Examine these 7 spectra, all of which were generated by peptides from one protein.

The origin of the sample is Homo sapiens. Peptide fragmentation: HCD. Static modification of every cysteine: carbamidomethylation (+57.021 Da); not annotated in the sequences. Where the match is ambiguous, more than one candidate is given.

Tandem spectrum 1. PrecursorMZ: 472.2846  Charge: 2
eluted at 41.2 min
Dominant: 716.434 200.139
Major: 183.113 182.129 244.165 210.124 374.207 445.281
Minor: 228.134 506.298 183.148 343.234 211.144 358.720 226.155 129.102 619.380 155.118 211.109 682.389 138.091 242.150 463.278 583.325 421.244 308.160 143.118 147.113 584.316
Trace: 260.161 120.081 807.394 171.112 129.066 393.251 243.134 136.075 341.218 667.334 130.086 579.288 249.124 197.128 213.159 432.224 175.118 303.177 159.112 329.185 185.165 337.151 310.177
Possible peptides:
#1 QVPLYVPK (99%)
Interpreted peaks:
- 147.113: y1+
- 244.165: y2+
- 343.234: y3+
- 506.298: y4+
- 619.380: y5+
- 716.434: y6+
- 358.720: y6++
- 228.134: b2+
- 129.102: y1-H2O+
- 130.086: y1-NH3+
- 226.155: y2-H2O+
- 210.124: b2-H2O+
- 211.109: b2-NH3+
- 308.160: b3-NH3+
- 421.244: b4-NH3+
- 583.325: b5-H2O+
- 682.389: b6-H2O+
- 200.139: a2+
- 463.278: precursor-H2O++
- 183.148: PL-CO internal
- 197.128: VP internal
- 211.144: PL internal
- 374.207: PLY internal
- 136.075: imm. Y

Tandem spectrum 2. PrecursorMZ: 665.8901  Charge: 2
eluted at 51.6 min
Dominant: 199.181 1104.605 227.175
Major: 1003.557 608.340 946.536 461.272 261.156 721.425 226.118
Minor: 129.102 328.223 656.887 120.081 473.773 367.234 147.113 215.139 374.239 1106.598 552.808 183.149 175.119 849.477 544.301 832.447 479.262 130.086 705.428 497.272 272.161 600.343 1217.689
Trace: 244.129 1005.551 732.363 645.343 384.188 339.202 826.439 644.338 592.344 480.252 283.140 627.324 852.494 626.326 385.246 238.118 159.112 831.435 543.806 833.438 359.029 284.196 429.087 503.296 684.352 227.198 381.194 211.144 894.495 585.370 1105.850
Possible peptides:
#1 ILTGPQLFSLNK (99%)
Interpreted peaks:
- 147.113: y1+
- 261.156: y2+
- 374.239: y3+
- 461.272: y4+
- 608.340: y5+
- 721.425: y6+
- 849.477: y7+
- 946.536: y8+
- 473.773: y8++
- 1003.557: y9+
- 1104.605: y10+
- 552.808: y10++
- 1217.689: y11+
- 227.175: b2+
- 328.223: b3+
- 385.246: b4+
- 129.102: y1-H2O+
- 130.086: y1-NH3+
- 244.129: y2-NH3+
- 543.806: y10-H2O++
- 600.343: y11-H2O++
- 367.234: b4-H2O+
- 592.344: b6-H2O+
- 705.428: b7-H2O+
- 852.494: b8-H2O+
- 199.181: a2+
- 656.887: precursor-H2O++
- 215.139: LT internal
- 226.118: PQ internal
- 272.161: LTG internal
- 283.140: GPQ internal
- 339.202: PQL internal
- 384.188: TGPQ internal
- 120.081: imm. F

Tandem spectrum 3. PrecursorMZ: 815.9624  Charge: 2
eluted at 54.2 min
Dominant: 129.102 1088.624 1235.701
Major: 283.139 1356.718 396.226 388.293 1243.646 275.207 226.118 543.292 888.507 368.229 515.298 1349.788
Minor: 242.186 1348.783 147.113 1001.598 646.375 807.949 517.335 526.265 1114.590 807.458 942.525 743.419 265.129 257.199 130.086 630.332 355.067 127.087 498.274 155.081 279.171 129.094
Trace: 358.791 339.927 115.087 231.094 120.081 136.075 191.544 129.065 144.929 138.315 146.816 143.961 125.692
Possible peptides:
#1 GPQLFSLNKEELKK (99%)
Interpreted peaks:
- 147.113: y1+
- 275.207: y2+
- 388.293: y3+
- 517.335: y4+
- 646.375: y5+
- 888.507: y7+
- 1001.598: y8+
- 1088.624: y9+
- 1235.701: y10+
- 1348.783: y11+
- 155.081: b2+
- 283.139: b3+
- 396.226: b4+
- 543.292: b5+
- 630.332: b6+
- 1114.590: b10+
- 1243.646: b11+
- 1356.718: b12+
- 129.102: y1-H2O+
- 130.086: y1-NH3+
- 257.199: y2-H2O+
- 265.129: b3-H2O+
- 526.265: b5-NH3+
- 127.087: a2+
- 368.229: a4+
- 515.298: a5+
- 807.458: precursor-NH3++
- 226.118: PQ internal
- 242.186: LK internal
- 120.081: imm. F
- 1349.788: y11+ isotope

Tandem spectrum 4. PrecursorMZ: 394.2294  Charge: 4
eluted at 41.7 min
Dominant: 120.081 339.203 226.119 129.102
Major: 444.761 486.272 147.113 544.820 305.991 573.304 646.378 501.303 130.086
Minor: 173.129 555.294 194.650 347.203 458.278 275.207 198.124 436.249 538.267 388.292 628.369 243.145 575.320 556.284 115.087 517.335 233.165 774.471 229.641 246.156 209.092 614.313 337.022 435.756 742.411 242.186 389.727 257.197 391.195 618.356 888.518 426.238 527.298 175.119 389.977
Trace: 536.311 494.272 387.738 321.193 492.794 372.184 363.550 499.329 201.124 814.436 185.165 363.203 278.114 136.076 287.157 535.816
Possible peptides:
#1 PQLFSLNKEELKK (99%)
Interpreted peaks:
- 147.113: y1+
- 275.207: y2+
- 388.292: y3+
- 194.650: y3++
- 517.335: y4+
- 646.378: y5+
- 774.471: y6+
- 387.738: y6++
- 888.518: y7+
- 444.761: y7++
- 501.303: y8++
- 544.820: y9++
- 363.550: y9+++
- 618.356: y10++
- 226.119: b2+
- 339.203: b3+
- 486.272: b4+
- 573.304: b5+
- 129.102: y1-H2O+
- 130.086: y1-NH3+
- 257.197: y2-H2O+
- 499.329: y4-H2O+
- 628.369: y5-H2O+
- 435.756: y7-H2O++
- 436.249: y7-NH3++
- 492.794: y8-NH3++
- 535.816: y9-H2O++
- 536.311: y9-NH3++
- 209.092: b2-NH3+
- 321.193: b3-H2O+
- 555.294: b5-H2O+
- 198.124: a2+
- 458.278: a4+
- 389.727: precursor-H2O++++
- 389.977: precursor-NH3++++
- 173.129: SL-CO internal
- 201.124: SL internal
- 242.186: LK internal
- 243.145: NK internal
- 120.081: imm. F

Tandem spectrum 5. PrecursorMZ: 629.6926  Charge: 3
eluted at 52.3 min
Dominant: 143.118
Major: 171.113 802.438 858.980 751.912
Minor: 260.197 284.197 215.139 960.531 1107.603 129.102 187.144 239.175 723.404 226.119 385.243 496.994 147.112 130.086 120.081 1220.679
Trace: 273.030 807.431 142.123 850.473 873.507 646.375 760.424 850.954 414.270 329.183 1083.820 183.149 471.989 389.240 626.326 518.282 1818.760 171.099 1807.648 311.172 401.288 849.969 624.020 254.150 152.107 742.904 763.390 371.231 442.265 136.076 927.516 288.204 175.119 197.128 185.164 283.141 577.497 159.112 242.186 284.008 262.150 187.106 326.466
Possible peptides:
#1 GILTGPQLFSLNKEELK (99%)
Interpreted peaks:
- 147.112: y1+
- 260.197: y2+
- 389.240: y3+
- 518.282: y4+
- 646.375: y5+
- 760.424: y6+
- 873.507: y7+
- 960.531: y8+
- 1107.603: y9+
- 1220.679: y10+
- 723.404: y12++
- 751.912: y13++
- 802.438: y14++
- 858.980: y15++
- 171.113: b2+
- 284.197: b3+
- 385.243: b4+
- 442.265: b5+
- 129.102: y1-H2O+
- 130.086: y1-NH3+
- 242.186: y2-H2O+
- 371.231: y3-H2O+
- 742.904: y13-H2O++
- 849.969: y15-H2O++
- 850.473: y15-NH3++
- 143.118: a2+
- 414.270: a5+
- 624.020: precursor-NH3+++
- 187.144: LT-CO internal
- 197.128: LT-H2O internal
- 215.139: LT internal
- 226.119: PQ internal
- 283.141: GPQ internal
- 120.081: imm. F

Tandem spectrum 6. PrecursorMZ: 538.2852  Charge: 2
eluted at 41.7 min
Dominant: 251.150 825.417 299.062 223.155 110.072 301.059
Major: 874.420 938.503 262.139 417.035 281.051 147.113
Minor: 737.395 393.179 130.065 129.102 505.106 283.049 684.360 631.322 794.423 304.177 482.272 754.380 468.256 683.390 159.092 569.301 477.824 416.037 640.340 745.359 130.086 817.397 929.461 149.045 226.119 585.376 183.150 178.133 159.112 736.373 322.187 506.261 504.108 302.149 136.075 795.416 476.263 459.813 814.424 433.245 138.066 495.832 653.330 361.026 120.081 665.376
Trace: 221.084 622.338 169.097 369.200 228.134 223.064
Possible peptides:
#1 HLATFIMDK (99%)
Interpreted peaks:
- 147.113: y1+
- 262.139: y2+
- 393.179: y3+
- 506.261: y4+
- 653.330: y5+
- 754.380: y6+
- 825.417: y7+
- 938.503: y8+
- 251.150: b2+
- 322.187: b3+
- 683.390: b6+
- 814.424: b7+
- 929.461: b8+
- 129.102: y1-H2O+
- 130.086: y1-NH3+
- 736.373: y6-H2O+
- 304.177: b3-H2O+
- 665.376: b6-H2O+
- 223.155: a2+
- 433.245: LATF internal
- 110.072: imm. H
- 120.081: imm. F

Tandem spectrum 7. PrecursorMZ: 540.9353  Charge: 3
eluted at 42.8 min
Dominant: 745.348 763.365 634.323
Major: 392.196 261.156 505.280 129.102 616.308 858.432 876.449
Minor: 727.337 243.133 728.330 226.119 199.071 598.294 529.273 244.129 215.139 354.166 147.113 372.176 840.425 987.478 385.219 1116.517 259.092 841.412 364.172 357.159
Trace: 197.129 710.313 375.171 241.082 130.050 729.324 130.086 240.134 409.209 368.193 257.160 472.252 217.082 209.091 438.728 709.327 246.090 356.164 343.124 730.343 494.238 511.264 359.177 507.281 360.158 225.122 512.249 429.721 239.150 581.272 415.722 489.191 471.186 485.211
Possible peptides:
#1 KQQSGSELEELMNK (99%)
Interpreted peaks:
- 147.113: y1+
- 261.156: y2+
- 392.196: y3+
- 505.280: y4+
- 634.323: y5+
- 763.365: y6+
- 876.449: y7+
- 438.728: y7++
- 257.160: b2+
- 385.219: b3+
- 472.252: b4+
- 529.273: b5+
- 616.308: b6+
- 745.348: b7+
- 858.432: b8+
- 429.721: b8++
- 987.478: b9+
- 494.238: b9++
- 1116.517: b10+
- 129.102: y1-H2O+
- 130.086: y1-NH3+
- 244.129: y2-NH3+
- 375.171: y3-NH3+
- 239.150: b2-H2O+
- 240.134: b2-NH3+
- 368.193: b3-NH3+
- 511.264: b5-H2O+
- 512.249: b5-NH3+
- 598.294: b6-H2O+
- 727.337: b7-H2O+
- 364.172: b7-H2O++
- 840.425: b8-H2O+
- 841.412: b8-NH3+
- 199.071: SE-H2O internal
- 215.139: EL-CO internal
- 217.082: SE internal
- 225.122: EL-H2O internal
- 241.082: EE-H2O internal
- 243.133: EL internal
- 246.090: MN internal
- 259.092: EE internal
- 354.166: ELE-H2O internal
- 359.177: LMN internal
- 372.176: ELE internal

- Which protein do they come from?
  Epidermal growth factor receptor kinase substrate 8-like protein 2 (EPS8L2, Q9H6S3).

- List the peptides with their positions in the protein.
  HLATFIMDK (56-64), QVPLYVPK (411-418), GILTGPQLFSLNKEELK (651-667), ILTGPQLFSLNK (652-663), GPQLFSLNKEELKK (655-668), PQLFSLNKEELKK (656-668), KQQSGSELEELMNK (690-703).

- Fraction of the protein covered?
  Covered: 49 of 715 residues = 7%.